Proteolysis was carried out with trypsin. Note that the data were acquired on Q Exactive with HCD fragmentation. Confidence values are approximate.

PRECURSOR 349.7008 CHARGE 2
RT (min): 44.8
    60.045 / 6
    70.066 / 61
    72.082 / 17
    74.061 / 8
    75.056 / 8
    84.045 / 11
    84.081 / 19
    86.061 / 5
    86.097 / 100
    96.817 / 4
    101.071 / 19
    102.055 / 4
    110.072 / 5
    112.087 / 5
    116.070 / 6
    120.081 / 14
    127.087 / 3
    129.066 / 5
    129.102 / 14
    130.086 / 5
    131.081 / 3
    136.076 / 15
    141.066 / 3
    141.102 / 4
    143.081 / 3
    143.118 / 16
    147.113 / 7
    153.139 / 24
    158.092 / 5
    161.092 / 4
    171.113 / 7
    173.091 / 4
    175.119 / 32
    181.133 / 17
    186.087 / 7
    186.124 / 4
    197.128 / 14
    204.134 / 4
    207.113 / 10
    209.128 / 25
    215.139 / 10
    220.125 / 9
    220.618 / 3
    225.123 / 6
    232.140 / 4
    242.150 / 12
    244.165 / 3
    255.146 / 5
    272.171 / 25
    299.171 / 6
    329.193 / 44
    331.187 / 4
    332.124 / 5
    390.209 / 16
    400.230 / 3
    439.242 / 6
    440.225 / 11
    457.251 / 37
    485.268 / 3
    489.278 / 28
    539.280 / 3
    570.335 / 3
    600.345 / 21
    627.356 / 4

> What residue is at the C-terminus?
Residue: arginine (R).

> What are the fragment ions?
{"86.10": "immonium L/I", "70.07": "immonium P", "329.19": "y3", "457.25": "y4", "175.12": "y1", "101.07": "a2", "143.12": "int. GI-CO", "242.15": "b3", "84.05": "immonium Q-NH3", "440.23": "y4-NH3", "171.11": "int. GI", "299.17": "int. GIQ", "439.24": "y4-H2O", "112.09": "immonium R-NH3", "129.07": "b2", "158.09": "y1-NH3", "232.14": "y2", "627.36": "y6", "220.62": "y4-NH3++", "570.34": "y5"}

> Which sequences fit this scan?
AGIQPGR (confidence 99%)

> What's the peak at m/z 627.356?
At m/z 627.356: y6, corresponding to the last 6 residues (GIQPGR), charge 1+.

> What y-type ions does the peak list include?
y1, y2, y3, y4, y5 and y6.

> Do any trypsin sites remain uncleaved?
The peptide contains none.

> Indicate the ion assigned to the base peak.
The m/z 86.097 peak is immonium L/I, meaning the immonium ion of leucine or isoleucine.